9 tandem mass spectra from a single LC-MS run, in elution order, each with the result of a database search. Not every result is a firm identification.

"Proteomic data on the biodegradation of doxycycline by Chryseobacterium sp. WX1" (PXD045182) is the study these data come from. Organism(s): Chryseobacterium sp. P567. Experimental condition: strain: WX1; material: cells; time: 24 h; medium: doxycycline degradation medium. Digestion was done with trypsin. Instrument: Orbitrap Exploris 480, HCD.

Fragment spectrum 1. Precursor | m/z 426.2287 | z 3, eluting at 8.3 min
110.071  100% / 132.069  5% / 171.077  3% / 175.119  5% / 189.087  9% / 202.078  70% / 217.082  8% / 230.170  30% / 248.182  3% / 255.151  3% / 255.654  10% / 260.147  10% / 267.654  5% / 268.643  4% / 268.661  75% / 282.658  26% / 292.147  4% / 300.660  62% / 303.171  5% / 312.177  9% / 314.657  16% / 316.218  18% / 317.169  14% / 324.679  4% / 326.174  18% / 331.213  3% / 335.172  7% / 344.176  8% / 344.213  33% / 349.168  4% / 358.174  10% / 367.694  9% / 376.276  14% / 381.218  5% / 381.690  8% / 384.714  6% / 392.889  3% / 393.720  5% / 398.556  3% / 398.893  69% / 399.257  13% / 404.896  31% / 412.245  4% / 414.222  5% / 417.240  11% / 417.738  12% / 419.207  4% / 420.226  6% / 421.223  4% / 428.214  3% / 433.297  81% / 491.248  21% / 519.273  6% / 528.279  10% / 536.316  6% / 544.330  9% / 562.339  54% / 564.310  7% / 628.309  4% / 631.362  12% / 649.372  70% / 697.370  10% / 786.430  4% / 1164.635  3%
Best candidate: (tmt)-NM(ox)HSEGK(tmt) 99%
Assigned peaks: imm(H) = 110.071, y2 = 433.297, y4 = 649.372, y3 = 562.339, b1 = 344.213, parent-CH4SO 3+ = 404.896, cleaved tag = 230.170, b2 = 491.248, a1 = 316.218, b3 2+ = 314.657, y1 = 376.276, y4-H2O = 631.362, b4 2+ = 358.174, SE-CO internal = 189.087, y3-H2O = 544.330, SE internal = 217.082, b3-CH4SO = 564.310, y5-H2O 2+ = 384.714, parent-H2O 3+ = 420.226, y5 2+ = 393.720, b4-H2O 2+ = 349.168, b3 = 628.309, y5 = 786.430

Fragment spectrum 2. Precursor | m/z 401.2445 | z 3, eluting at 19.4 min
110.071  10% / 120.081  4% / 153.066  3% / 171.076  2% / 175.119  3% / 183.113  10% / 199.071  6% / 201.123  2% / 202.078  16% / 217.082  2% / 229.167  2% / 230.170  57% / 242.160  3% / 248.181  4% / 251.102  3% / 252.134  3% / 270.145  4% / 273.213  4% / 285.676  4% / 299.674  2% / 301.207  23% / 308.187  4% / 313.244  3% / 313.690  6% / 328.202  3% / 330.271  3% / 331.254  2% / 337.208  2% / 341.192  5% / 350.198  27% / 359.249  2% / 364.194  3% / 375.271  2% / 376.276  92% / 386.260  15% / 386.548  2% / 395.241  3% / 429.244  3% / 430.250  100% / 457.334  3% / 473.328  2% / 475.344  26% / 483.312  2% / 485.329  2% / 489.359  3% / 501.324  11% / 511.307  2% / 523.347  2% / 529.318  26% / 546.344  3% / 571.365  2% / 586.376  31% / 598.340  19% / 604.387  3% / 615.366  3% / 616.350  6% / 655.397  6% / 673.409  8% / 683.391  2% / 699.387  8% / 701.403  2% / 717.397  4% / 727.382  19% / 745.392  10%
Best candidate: not identified

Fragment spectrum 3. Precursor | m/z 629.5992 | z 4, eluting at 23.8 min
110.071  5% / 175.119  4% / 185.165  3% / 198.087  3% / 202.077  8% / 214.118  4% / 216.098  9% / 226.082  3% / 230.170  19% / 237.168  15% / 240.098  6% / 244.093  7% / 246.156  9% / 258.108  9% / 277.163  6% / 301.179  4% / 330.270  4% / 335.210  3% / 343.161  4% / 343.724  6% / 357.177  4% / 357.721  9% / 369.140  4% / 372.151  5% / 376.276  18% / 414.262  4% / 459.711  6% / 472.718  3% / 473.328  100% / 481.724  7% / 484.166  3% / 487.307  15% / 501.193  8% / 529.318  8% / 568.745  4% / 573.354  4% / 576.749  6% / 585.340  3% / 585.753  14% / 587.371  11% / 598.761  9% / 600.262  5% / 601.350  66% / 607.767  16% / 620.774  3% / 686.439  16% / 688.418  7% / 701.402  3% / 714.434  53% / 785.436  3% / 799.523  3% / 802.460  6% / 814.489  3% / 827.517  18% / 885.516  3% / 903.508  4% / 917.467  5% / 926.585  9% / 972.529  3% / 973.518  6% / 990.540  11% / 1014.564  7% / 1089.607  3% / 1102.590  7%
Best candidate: K(tmt)ENIIVNEQEVSTNTNPK(tmt) 98%
Assigned peaks: y2 = 473.328, b3 = 601.350, b4 = 714.434, cleaved tag = 230.170, b5 = 827.517, y1 = 376.276, a4 = 686.439, b2 = 487.307, y2 2+ = 237.168, y3 = 587.371, y7 = 990.540, TN internal = 216.098, b4 2+ = 357.721, EQ internal = 258.108, b6 = 926.585, NEQE internal = 501.193, y4 = 688.418, EN internal = 244.093, y7-NH3 = 973.518, EQ-H2O internal = 240.098, y5 = 802.460, NEQ internal = 372.151, b5 2+ = 414.262, ENI internal = 357.177, VNE internal = 343.161, y6 = 903.508, a1 = 330.270, VN internal = 214.118, b3 2+ = 301.179, a3 = 573.354, y8 = 1089.607, TN-H2O internal = 198.087, a5 = 799.523, b8 2+ = 585.340, EN-H2O internal = 226.082, y5-NH3 = 785.436, y7-H2O = 972.529

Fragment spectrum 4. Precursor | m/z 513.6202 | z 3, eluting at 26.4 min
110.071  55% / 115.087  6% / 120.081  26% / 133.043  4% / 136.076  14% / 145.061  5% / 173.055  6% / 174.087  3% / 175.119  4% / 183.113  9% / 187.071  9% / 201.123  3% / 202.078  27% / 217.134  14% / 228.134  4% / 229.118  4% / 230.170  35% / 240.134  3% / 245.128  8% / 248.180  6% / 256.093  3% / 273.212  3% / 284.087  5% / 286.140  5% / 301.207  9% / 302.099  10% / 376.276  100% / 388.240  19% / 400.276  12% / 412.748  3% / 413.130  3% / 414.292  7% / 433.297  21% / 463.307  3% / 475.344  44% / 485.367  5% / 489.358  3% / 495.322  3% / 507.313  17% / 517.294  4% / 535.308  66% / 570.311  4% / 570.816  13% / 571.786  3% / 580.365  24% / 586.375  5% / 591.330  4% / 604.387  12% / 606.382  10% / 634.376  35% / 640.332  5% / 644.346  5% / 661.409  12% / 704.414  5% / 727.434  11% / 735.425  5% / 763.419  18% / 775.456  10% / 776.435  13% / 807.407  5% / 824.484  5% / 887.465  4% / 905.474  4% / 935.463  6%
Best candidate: (tmt)-ASFVEN(deam)GEVK(tmt) 99%
Assigned peaks: y1 = 376.276, b3 = 535.308, y2 = 475.344, cleaved tag = 230.170, b4 = 634.376, imm(F) = 120.081, b2 = 388.240, b5 = 763.419, a3 = 507.313, y5 = 776.435, y4 = 661.409, y3 = 604.387, a4 = 606.382, EN(deam)G internal = 302.099, b1 = 301.207, GE internal = 187.071, N(deam)G internal = 173.055, b7 = 935.463, N(deam)G-CO internal = 145.061, y3-H2O = 586.375, GEV internal = 286.140, a5 = 735.425, EN(deam)G-H2O internal = 284.087, y6 = 905.474, VE internal = 229.118, y6-H2O = 887.465, b3-H2O = 517.294, a1 = 273.212, VE-CO internal = 201.123

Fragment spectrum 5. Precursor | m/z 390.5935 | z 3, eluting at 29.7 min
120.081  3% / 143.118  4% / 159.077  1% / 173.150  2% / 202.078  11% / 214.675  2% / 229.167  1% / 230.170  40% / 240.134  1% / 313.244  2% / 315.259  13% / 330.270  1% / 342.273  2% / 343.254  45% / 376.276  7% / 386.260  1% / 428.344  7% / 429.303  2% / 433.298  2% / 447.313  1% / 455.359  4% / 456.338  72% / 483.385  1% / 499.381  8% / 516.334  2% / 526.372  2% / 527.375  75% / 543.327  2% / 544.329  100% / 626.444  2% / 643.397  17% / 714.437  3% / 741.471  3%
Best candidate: (tmt)-IIAVD(-h2o)AK(tmt) 85%; or anything else 15%
Assigned peaks: y3 = 544.329, b3 = 527.375, b2 = 456.338, b1 = 343.254, cleaved tag = 230.170, y4 = 643.397, a1 = 315.259, a3 = 499.381, a2 = 428.344, y1 = 376.276, y5 = 714.437, y2-H2O = 429.303, b4 = 626.444, y2 = 447.313

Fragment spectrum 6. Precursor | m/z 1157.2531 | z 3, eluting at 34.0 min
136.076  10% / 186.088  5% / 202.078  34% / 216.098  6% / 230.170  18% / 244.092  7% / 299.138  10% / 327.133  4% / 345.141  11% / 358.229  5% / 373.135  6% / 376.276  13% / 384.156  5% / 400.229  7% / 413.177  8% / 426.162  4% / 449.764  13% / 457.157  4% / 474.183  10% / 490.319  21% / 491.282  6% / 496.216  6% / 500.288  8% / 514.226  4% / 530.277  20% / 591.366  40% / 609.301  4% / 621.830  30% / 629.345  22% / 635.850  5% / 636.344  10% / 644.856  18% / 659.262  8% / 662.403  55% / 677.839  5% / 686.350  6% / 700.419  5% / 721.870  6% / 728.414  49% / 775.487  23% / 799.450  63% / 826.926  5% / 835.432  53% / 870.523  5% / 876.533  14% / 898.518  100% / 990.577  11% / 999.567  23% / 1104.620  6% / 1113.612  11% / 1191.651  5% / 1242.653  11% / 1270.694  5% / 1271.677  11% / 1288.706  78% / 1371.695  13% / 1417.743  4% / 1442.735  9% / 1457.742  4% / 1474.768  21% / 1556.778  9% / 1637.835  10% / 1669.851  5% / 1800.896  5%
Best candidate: not identified

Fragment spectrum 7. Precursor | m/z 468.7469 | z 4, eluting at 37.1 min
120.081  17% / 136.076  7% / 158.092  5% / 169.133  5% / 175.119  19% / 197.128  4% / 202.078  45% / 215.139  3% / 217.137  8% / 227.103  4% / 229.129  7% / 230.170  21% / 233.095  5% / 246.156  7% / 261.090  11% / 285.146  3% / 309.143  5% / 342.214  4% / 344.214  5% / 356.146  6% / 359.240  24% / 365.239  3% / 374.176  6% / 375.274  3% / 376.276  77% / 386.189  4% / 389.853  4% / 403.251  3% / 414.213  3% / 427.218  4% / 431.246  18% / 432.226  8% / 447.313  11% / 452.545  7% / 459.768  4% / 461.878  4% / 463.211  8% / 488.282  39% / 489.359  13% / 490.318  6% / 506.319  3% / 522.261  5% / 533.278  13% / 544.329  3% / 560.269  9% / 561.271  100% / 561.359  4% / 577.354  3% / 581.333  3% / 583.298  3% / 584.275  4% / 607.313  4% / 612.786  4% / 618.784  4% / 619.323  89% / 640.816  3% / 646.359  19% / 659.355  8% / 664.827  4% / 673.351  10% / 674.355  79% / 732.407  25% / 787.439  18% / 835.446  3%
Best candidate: (tmt)-NSLDLDLESEIK(tmt) and a calcium ion in place of two protons (+37.947 Da), position not fixed by the fragments 90%
Assigned peaks: y1 = 376.276, cleaved tag = 230.170, b2 = 431.246, y2 = 489.359, b4 = 659.355, b1 = 344.214, y8 2+ = 607.313, y9 2+ = 664.827, a2 = 403.251, b3 = 544.329

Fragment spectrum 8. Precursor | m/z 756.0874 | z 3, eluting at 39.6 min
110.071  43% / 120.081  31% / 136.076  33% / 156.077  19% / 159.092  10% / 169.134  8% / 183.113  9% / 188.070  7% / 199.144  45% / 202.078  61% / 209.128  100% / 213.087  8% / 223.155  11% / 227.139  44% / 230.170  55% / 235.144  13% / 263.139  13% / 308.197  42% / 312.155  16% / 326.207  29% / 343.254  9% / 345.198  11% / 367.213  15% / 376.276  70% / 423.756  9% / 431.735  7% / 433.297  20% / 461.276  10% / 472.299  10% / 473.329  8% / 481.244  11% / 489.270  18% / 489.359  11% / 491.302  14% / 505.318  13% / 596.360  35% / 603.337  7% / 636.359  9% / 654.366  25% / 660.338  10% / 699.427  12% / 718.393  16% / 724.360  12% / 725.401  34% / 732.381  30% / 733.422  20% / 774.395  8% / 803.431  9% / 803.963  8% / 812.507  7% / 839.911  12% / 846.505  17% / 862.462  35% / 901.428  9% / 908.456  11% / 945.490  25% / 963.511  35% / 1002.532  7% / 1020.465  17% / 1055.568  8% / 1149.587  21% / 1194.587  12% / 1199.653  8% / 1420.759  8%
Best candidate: (tmt)-DISDFTASQLIHYGK(tmt)I 40%; or anything else 60%
Assigned peaks: cleaved tag = 230.170, imm(H) = 110.071, imm(Y) = 136.076, imm(F) = 120.081, y5 = 846.505, b9 = 1194.587, b1 = 345.198, y2 = 489.359, b6 = 908.456, b4 = 660.338, y5 2+ = 423.756, b11 = 1420.759, y12 2+ = 803.963

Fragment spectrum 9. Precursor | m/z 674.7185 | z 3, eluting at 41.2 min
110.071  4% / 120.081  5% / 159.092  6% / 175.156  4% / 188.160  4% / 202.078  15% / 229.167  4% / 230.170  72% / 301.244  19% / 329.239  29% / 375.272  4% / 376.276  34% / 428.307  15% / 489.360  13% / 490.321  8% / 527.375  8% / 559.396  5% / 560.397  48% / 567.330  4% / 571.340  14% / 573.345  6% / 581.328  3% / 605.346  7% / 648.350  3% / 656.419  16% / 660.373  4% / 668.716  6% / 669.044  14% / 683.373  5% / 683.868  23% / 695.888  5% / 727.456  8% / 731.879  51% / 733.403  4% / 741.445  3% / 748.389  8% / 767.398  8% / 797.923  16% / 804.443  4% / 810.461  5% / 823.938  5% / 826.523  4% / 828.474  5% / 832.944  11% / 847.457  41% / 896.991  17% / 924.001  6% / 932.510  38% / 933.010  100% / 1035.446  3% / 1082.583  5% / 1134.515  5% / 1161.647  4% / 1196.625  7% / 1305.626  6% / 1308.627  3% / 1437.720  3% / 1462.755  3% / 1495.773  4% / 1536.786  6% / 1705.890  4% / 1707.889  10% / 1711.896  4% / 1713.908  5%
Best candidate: (tmt)-VVVEAVNGAAWDALK(tmt) and a sodium ion in place of a proton (+21.982 Da), position not fixed by the fragments 90%
Assigned peaks: cleaved tag = 230.170, y3 = 560.397, y14 2+ = 847.457, y1 = 376.276, b1 = 329.239, y11 2+ = 683.868, a1 = 301.244, y13 2+ = 797.923, b4 = 656.419, b2 = 428.307, parent-NH3 3+ = 669.044, y2 = 489.360, y12 2+ = 748.389, b3 = 527.375, b5 = 727.456, y9 = 1196.625, parent-H2O 3+ = 668.716, imm(W) = 159.092, y8 = 1082.583, y12 = 1495.773, b6 = 826.523, b12 = 1462.755, y10 2+ = 648.350